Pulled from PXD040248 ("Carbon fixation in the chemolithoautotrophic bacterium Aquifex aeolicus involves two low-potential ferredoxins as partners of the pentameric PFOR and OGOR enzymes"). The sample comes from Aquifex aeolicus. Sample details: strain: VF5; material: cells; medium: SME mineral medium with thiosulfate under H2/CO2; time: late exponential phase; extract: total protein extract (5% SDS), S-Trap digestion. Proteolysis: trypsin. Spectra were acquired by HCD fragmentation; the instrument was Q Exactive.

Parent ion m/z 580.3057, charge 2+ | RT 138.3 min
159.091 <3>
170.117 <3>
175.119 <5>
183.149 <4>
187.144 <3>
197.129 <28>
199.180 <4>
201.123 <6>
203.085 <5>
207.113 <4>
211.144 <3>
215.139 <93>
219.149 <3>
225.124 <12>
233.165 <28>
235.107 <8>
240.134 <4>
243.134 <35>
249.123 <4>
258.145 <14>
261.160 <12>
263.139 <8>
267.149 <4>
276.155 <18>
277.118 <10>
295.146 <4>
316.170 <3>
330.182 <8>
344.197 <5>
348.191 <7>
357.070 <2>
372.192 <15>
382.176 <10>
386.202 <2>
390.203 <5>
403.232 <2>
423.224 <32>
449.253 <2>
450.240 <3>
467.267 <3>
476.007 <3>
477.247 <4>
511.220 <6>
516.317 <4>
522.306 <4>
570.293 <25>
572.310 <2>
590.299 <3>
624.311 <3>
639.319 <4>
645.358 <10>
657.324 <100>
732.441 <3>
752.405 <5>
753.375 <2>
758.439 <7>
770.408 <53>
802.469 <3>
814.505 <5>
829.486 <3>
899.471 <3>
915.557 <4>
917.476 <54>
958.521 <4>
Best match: ELFLSFFEK
Confidence: 99%
Runners-up: nothing close
Share of listed intensity explained: 79% | From protein: Alanine--tRNA ligase (alaS, O67323) | Position in protein: 10-18 | Protein's organism: Aquifex aeolicus | Observed mass: 1158.597 Da
Peak labels: 276.155 = y_2 +EK; 423.224 = y_3 +F; 570.293 = y_4 +F; 657.324 = y_5 +S; 770.408 = y_6 +L; 917.476 = y_7 +F; 243.134 = b_2 +EL; 390.203 = b_3 +F; 258.145 = y_2-H2O; 639.319 = y_5-H2O; 752.405 = y_6-H2O; 753.375 = y_6-NH3; 899.471 = y_7-H2O; 450.240 = y_7-H2O^2; 225.124 = b_2-H2O; 372.192 = b_3-H2O; 572.310 = b_5-H2O; 215.139 = a_2; 201.123 = LS internal; 207.113 = SF-CO internal; 233.165 = LF-CO internal; 235.107 = SF internal; 249.123 = FE-CO internal; 261.160 = LF internal; 267.149 = FF-CO internal; 277.118 = FE internal; 295.146 = FF internal; 330.182 = FLS-H2O internal; 348.191 = FLS internal; 382.176 = SFF internal; 511.220 = SFFE internal